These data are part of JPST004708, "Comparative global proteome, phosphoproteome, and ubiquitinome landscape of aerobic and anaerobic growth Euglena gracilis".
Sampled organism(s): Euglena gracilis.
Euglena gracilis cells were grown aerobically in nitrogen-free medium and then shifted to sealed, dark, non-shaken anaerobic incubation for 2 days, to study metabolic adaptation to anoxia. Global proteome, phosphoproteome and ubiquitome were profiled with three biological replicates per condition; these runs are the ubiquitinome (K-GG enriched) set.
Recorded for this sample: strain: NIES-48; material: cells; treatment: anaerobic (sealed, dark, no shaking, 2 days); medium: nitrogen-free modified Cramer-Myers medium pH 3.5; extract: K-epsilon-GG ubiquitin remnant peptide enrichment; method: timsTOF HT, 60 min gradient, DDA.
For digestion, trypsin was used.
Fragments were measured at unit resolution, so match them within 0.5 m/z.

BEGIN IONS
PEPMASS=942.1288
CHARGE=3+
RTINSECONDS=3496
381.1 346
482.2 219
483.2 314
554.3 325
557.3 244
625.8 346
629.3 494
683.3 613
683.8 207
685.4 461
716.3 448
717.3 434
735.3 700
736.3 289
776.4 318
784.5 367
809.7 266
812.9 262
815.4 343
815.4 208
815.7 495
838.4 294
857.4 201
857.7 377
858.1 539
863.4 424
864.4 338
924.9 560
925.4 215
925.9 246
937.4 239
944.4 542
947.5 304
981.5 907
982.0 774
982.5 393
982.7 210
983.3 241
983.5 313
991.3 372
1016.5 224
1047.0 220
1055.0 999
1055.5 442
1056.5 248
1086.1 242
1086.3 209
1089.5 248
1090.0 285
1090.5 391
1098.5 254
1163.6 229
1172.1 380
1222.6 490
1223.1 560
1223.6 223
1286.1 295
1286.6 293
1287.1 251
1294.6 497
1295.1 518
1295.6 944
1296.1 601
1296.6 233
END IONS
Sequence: AGPVENLTFHLADPSANNIFSFTSGFA [very likely, 90%]
Modified residues: none; Molecular formula: C129H186N32O40; Calculated monoisotopic mass: 2823.3504 Da; Mass error: +5.0 ppm; Matched intensity: 32%; Specificity: one end was not made by the enzyme; Order not shown by the fragments: A1-A12, P14-N17, S24-G25, F26-A27
Fragment annotation:
381.1 y4
482.2 y5
629.3 y6
716.3 y7
863.4 y8
1090.5 y10
625.8 b12²⁺
683.3 b13²⁺
924.9 b18²⁺
981.5 b19²⁺
1055.0 b20²⁺
1098.5 b21²⁺
1172.1 b22²⁺
1222.6 b23²⁺
1294.6 b25²⁺
1089.5 b21-H2O²⁺
1163.6 b22-NH3²⁺ or b22-H2O²⁺